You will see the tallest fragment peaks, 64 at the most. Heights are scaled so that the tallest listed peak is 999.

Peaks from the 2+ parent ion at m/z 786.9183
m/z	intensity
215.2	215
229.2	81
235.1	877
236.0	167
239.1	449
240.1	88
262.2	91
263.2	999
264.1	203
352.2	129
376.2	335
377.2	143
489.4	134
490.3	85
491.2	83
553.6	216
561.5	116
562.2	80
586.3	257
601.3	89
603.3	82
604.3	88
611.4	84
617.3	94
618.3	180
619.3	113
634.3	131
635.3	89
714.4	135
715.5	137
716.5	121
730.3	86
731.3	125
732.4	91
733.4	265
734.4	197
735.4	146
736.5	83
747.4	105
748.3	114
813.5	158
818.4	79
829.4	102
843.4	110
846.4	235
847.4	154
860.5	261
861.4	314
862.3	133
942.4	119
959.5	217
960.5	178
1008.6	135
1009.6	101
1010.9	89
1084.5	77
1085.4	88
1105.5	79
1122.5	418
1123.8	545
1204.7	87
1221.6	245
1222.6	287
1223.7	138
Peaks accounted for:
239.1  y2
352.2  y3
1084.5  y9
263.2  b2
376.2  b3
489.4  b4
604.3  b5
861.4  b7
1008.6  b8
1122.5  b9
1221.6  b10
586.3  b5-H2O
714.4  b6-H2O
843.4  b7-H2O
1105.5  b9-NH3
1204.7  b10-NH3
235.1  a2
862.3  b7 M+1
1009.6  b8 M+1
Interpretation: VYLIDKEFNVIGY (very strong, 99%)
Modified residues: none | Precursor mass error: -1.0 ppm | Bond coverage: 9 of 12 | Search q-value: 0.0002 | Residues whose order the peaks leave open: V1-Y2, K6-E7, G12-Y13

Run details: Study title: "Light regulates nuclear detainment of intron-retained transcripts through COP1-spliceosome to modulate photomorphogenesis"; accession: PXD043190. Organism(s): Arabidopsis thaliana. Conditions of this sample: genotype: DCS6 overexpression (YFP tag); treatment: immunoprecipitation bait DCS6 (YFP tag). Digestion of the proteins employed trypsin. The mass spectrometer used was Orbitrap Fusion, with HCD as the fragmentation method. MS2 resolution: low (0.5 m/z tolerance).